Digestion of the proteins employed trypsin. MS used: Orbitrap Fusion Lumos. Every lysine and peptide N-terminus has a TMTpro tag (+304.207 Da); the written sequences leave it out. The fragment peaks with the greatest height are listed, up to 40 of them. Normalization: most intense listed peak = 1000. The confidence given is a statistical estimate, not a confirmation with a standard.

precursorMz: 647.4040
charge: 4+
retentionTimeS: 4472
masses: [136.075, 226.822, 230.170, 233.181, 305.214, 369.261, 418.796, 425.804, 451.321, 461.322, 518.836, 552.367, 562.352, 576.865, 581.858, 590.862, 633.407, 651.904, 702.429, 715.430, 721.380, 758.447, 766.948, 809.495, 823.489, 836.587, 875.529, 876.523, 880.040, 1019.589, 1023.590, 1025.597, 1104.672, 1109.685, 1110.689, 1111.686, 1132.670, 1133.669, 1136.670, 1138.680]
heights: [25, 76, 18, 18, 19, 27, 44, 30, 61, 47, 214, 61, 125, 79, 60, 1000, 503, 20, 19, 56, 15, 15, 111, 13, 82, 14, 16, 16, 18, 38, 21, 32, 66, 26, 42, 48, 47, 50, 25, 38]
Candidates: {"VKPPQSGTELLLYTK": 0.90}
Error: +9.8 ppm
Matched intensity: 23%
Taxon: Bdellovibrio bacteriovorus
Neutral mass: 2585.587 Da
Marked peaks: 136.08 is imm Y, 305.21 is cleaved tag, 418.80 is b2^2, 451.32 is y1, 518.84 is y6-18^2, 552.37 is y2, 651.90 is b7^2, 702.43 is b8^2, 715.43 is y3, 766.95 is b9^2, 823.49 is b10^2, 836.59 is b2, 880.04 is b11^2